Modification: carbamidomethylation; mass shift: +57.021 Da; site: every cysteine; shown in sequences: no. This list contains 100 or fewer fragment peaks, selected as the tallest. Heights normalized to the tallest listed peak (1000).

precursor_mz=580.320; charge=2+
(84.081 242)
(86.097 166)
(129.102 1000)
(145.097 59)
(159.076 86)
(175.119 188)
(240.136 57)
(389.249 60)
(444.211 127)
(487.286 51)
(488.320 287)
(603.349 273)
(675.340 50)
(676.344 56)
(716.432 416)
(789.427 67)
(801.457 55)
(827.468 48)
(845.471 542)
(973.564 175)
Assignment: GEKELDVLTR, 0.99
Mods: none
Chemical formula: C49H86N14O18
Share of listed intensity explained: 66%
Protein match: Ribosome-recycling factor (frr, A0A4Y4B2C8)
Precursor neutral mass: 1158.625 Da
Order taken from the database: G1-E2, L8-T9
Peaks accounted for: 84.081 = immonium K-NH3 | 86.097 = immonium L/I | 159.076 = a(2) | 175.119 = y(1) | 389.249 = y(3) | 444.211 = b(4) | 487.286 = y(8)²⁺ | 488.320 = y(4) | 603.349 = y(5) | 716.432 = y(6) | 827.468 = y(7)-H2O | 845.471 = y(7) | 973.564 = y(8)

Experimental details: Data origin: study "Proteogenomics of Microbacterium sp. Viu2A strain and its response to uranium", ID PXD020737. Species of origin: Microbacterium sp. Sample conditions: strain: Viu2A. Enzyme used for proteolysis: trypsin. Instrument = Q Exactive HF.